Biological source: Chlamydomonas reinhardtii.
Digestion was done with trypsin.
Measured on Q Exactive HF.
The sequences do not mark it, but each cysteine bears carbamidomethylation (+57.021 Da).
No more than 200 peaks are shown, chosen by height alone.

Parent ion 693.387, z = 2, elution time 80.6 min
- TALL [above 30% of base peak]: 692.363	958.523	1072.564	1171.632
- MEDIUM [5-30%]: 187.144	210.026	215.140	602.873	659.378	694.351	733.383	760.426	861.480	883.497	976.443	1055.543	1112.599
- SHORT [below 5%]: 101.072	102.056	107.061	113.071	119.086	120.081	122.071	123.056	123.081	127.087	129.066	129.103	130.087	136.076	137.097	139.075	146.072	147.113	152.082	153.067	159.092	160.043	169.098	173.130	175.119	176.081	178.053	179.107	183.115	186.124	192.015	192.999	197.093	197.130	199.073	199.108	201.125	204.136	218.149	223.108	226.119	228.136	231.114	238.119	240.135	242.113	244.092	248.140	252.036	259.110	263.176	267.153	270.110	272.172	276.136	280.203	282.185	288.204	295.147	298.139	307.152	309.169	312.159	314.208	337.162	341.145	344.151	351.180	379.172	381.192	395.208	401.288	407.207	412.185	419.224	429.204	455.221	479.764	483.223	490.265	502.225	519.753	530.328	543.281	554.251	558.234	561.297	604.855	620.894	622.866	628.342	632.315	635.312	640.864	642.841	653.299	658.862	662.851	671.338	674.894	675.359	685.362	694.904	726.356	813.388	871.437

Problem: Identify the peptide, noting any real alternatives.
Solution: {"TIVNPTTEELIR": "99%"}

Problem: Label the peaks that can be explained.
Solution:
102.056 → immonium E
175.119 → y1
187.144 → a2
197.130 → b2-H2O
199.108 → internal PT
215.140 → b2
288.204 → y2
314.208 → b3
401.288 → y3
479.764 → y8++
530.328 → y4
659.378 → y5
760.426 → y6
861.480 → y7
958.523 → y8
1055.543 → y9-NH3
1072.564 → y9
1171.632 → y10

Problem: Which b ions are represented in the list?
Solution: b2 and b3.

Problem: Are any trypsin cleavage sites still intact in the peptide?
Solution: None present.

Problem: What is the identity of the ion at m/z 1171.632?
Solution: That's y10 at m/z 1171.632, in other words the last 10 residues (VNPTTEELIR), charge 1+.